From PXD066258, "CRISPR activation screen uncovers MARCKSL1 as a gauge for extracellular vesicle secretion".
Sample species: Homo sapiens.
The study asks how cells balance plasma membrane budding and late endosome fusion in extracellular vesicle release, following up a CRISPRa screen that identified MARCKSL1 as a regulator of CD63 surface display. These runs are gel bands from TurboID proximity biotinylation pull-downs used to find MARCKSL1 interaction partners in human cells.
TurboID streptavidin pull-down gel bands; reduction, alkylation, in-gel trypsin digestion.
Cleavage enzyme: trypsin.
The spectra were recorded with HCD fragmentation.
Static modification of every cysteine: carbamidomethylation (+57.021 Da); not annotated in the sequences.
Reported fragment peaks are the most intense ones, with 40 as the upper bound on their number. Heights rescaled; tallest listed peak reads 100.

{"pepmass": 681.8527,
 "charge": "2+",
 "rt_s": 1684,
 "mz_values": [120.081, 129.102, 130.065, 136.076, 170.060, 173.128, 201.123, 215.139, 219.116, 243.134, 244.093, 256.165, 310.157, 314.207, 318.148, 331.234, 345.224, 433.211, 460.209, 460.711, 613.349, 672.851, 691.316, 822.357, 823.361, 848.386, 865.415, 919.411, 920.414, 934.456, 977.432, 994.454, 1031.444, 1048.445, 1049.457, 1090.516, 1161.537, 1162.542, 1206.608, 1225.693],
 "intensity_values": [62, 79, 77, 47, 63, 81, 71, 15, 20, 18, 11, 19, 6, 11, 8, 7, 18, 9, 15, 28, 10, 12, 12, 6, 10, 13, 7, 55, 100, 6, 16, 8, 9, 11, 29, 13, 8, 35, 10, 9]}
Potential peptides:
  AALLEFEERER 90%
PTMs: none
Chemical formula: C59H95N17O20
Theoretical neutral mass: 1361.6939 Da
Bond coverage: 3 of 10
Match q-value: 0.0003
Organism: Homo sapiens
Observed mass: 1361.691 Da
Residues whose order the peaks leave open: A1-L3, F6-R11
Fragment ions: 120.081 imm F, 256.165 b3, 433.211 y6^2, 672.851 p-H2O^2, 848.386 y6-NH3, 865.415 y6, 977.432 y7-NH3, 994.454 y7, 1090.516 y8-NH3